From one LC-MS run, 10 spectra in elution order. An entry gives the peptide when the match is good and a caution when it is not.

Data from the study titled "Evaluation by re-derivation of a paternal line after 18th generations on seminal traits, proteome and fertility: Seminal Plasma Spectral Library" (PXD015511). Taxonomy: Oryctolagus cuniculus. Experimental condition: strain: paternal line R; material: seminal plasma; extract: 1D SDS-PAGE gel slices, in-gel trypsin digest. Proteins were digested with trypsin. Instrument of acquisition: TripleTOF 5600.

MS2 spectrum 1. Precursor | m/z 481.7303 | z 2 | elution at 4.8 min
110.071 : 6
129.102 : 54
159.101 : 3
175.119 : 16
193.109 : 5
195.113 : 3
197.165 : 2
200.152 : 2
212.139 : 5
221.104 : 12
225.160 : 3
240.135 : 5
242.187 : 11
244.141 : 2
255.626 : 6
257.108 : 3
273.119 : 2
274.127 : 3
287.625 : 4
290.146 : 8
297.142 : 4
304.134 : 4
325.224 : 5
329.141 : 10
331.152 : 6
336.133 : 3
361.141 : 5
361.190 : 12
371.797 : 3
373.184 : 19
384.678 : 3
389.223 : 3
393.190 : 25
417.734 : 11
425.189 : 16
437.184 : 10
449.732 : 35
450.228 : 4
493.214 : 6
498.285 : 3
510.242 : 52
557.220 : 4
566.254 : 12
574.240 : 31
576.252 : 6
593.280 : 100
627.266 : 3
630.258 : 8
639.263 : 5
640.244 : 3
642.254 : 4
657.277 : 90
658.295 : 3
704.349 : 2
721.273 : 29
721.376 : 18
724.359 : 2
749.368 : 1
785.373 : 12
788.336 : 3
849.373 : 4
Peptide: IKM[Oxidation]HM[Oxidation]DR (0.95)
Formula: C38H67N13O12S2; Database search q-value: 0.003; Order not fixed by the main ion series: none
Assigned peaks:
657.277 → y5-CH4SO
510.242 → y4-CH4SO
449.732 → prec-CH4SO²⁺
574.240 → y4
721.273 → y5
393.190 → y6-CH4SO²⁺
373.184 → y3-CH4SO
175.119 → y1
425.189 → y6²⁺
785.373 → y6-CH4SO
242.187 → b2
329.141 → y5-CH4SO²⁺
437.184 → y3
290.146 → y2
110.071 → immonium H
255.626 → y4-CH4SO²⁺
325.224 → b3-CH4SO
361.141 → y5²⁺
849.373 → y6
287.625 → y4²⁺
557.220 → y4-NH3
389.223 → b3
788.336 → b6
225.160 → b2-NH3
273.119 → y2-NH3

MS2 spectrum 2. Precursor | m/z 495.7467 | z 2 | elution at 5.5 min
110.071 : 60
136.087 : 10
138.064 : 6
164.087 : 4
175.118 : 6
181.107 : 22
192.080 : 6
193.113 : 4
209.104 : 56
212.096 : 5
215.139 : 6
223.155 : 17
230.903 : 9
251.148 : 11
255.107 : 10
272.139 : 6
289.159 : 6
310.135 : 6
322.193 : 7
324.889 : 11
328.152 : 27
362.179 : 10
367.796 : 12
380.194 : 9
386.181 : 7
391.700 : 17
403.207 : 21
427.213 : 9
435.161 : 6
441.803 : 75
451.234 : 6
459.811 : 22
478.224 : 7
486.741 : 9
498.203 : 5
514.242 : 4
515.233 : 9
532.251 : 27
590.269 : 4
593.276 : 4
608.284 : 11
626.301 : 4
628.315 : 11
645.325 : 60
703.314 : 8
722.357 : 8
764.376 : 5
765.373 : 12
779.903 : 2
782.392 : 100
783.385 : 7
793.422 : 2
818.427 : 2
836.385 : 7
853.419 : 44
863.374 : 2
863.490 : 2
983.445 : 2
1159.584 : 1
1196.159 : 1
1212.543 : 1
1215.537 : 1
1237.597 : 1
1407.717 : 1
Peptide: no confident match

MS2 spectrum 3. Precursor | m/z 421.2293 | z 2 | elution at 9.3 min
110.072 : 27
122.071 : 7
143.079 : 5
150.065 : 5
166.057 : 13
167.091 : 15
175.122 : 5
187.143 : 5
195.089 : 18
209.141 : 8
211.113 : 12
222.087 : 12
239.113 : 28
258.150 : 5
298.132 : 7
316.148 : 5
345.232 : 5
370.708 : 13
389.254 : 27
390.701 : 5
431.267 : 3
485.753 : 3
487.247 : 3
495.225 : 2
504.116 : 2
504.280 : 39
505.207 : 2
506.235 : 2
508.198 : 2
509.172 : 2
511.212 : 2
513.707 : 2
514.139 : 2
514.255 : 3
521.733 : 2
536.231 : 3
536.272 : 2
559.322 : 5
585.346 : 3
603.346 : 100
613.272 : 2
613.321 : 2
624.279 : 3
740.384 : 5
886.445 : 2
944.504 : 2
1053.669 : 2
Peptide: THVDTLR (0.90)
Formula: C35H60N12O12; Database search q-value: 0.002; Order not fixed by the main ion series: T5-L6
Assigned peaks:
603.346 → y5
504.280 → y4
239.113 → b2
389.254 → y3
110.072 → immonium H
370.708 → y6²⁺
175.122 → y1
487.247 → y4-NH3
585.346 → y5-H2O

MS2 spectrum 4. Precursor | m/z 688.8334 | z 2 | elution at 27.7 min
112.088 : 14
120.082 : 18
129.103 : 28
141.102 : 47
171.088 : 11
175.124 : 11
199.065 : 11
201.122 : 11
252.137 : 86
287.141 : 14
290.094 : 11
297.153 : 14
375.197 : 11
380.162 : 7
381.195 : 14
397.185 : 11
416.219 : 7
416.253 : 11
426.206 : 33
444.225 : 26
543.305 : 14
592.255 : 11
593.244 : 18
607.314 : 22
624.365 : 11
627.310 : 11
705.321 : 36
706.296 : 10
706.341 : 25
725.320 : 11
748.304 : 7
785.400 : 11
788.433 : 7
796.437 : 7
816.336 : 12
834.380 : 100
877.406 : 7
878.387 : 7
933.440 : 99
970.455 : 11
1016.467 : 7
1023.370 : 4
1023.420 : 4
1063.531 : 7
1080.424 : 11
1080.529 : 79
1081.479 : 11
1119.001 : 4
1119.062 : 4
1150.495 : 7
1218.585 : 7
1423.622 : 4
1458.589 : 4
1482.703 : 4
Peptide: no reliable match

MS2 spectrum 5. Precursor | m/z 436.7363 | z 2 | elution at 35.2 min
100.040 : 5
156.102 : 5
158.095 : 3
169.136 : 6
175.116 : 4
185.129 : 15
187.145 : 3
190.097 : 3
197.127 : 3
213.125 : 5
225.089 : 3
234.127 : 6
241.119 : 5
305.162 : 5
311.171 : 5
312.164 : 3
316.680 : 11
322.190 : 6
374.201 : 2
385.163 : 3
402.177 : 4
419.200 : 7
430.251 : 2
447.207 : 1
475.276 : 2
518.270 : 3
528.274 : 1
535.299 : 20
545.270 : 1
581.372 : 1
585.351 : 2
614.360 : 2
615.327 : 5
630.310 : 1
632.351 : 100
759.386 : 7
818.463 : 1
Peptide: none found

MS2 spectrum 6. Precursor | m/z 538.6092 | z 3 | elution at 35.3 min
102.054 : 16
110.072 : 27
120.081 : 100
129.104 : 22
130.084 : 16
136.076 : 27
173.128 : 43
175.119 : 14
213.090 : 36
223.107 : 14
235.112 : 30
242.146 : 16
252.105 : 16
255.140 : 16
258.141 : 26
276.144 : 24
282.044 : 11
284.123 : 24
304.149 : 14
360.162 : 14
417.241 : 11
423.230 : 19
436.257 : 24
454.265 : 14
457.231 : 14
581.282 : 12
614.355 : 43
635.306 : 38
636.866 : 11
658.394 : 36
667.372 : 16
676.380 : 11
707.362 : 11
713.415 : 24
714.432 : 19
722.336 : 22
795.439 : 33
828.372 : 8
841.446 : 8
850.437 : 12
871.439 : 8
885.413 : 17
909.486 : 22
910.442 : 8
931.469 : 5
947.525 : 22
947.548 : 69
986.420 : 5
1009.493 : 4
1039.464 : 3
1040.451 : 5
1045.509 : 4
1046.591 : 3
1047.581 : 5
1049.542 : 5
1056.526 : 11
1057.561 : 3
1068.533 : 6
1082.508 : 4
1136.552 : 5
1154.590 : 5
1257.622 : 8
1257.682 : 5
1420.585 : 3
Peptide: no reliable match

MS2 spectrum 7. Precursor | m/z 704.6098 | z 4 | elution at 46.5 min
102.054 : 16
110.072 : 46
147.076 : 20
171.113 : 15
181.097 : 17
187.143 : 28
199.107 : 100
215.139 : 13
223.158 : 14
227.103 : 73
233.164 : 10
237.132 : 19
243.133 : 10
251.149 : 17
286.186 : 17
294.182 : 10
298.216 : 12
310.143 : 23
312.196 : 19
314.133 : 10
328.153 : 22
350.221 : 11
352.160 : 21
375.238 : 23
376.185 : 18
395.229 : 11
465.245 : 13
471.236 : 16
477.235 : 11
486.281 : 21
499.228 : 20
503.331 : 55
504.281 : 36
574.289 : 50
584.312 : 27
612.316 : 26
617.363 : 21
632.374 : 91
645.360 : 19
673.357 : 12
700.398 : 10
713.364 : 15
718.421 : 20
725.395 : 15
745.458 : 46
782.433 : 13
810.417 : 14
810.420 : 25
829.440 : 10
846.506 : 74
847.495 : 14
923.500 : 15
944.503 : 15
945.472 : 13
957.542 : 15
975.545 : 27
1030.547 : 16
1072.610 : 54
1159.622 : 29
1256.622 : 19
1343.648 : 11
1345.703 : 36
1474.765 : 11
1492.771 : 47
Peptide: no peptide assigned

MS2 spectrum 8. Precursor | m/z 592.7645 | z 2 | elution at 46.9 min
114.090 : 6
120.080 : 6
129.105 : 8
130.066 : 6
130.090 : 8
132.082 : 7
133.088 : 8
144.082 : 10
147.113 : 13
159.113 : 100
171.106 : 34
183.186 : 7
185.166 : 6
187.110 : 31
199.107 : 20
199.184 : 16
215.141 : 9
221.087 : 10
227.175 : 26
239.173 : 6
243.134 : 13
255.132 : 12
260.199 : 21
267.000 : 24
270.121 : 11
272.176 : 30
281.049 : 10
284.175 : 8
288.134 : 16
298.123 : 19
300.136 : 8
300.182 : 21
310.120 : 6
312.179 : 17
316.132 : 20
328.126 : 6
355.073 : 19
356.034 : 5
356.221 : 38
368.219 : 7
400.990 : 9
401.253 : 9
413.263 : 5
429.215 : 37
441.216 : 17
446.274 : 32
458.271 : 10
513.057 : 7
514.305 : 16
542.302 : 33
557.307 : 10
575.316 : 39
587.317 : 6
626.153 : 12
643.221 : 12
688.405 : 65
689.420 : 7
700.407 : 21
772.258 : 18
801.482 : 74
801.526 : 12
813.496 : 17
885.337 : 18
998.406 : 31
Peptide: not identified

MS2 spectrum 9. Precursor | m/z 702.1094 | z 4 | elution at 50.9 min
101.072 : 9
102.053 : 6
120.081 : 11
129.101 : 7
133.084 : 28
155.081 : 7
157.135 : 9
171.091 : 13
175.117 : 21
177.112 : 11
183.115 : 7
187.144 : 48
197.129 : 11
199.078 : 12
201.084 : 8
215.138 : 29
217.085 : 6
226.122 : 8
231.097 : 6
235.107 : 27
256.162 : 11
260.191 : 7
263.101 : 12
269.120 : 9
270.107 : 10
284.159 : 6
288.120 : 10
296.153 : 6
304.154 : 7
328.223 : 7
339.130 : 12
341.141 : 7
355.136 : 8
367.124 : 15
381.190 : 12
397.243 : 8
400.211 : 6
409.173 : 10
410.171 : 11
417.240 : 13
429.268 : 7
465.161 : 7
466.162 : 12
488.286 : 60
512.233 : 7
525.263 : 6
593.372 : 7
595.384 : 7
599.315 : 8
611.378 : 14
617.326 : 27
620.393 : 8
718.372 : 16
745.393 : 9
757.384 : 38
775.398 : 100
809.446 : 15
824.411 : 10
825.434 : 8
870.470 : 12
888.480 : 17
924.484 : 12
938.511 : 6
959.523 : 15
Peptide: unassigned

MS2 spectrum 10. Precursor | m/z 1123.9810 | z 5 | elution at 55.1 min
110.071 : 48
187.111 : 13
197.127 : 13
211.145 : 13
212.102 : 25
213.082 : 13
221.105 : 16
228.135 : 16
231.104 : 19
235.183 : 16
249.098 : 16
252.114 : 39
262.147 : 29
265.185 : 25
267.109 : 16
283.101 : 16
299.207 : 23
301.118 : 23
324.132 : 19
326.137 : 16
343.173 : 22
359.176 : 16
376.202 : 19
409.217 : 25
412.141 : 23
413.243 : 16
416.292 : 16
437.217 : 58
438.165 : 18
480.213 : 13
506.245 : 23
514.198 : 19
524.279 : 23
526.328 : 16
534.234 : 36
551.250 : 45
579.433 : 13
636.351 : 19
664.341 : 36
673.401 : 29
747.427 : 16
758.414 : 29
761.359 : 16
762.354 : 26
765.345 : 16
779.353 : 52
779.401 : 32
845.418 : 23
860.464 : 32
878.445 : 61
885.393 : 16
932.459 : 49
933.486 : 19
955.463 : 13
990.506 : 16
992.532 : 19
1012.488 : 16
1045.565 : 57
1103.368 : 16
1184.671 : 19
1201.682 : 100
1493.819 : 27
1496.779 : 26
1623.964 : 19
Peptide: unassigned